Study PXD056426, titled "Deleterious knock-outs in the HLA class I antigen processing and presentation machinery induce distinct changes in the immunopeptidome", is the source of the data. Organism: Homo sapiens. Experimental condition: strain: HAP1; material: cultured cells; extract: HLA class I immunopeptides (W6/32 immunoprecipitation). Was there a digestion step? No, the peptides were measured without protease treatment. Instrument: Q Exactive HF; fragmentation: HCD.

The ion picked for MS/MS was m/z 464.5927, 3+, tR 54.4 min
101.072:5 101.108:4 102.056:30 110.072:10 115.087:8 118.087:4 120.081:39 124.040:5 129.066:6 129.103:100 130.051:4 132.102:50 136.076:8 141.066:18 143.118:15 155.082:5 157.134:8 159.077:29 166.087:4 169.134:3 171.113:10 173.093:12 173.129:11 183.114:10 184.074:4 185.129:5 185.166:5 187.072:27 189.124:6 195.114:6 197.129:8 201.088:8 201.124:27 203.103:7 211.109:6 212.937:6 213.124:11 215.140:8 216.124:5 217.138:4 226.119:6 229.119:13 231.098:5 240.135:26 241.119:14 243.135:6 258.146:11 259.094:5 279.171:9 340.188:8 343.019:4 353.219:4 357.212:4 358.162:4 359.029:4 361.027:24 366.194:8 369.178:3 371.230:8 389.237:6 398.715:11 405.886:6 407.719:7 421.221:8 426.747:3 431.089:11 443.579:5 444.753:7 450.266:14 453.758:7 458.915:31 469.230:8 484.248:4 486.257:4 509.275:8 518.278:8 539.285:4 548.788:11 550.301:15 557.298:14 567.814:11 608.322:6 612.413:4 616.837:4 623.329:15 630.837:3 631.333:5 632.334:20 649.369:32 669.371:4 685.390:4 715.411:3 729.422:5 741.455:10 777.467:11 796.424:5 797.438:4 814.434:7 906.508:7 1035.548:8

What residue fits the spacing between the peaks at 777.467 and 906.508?
The gap equals 129.041 and corresponds to glutamate (E), which has a residue mass of 129.043.

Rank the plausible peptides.
KEVEEKVRDFL (confident, 99%)

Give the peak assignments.
101.108: a1, 102.056: E immonium, 120.081: F immonium, 132.102: y1, 240.135: b2-H2O, 241.119: b2-NH3, 258.146: b2, 279.171: y2, 340.188: b3-NH3, 357.212: b3, 358.162: internal EVE, 389.237: y6++, 444.753: y7-H2O++, 453.758: y7++, 458.915: parent-NH3+++, 469.230: b4-NH3, 486.257: b4, 509.275: y8-H2O++, 518.278: y8++, 548.788: b9-NH3++, 550.301: y4, 557.298: b9++, 567.814: y9++, 623.329: y10-H2O++, 630.837: b10++, 631.333: b10++ isotope, 632.334: y10++, 649.369: y5, 777.467: y6, 906.508: y7, 1035.548: y8

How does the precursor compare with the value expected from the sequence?
Theory gives m/z 464.5892; the error is then +7.6 ppm.

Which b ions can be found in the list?
b2, b3, b4, b9 and b10.

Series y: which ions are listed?
y1, y2, y4, y5, y6, y7, y8, y9 and y10.

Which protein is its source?
Torsin-1A-interacting protein 1 (TOR1AIP1, Q5JTV8), residues 526 to 536.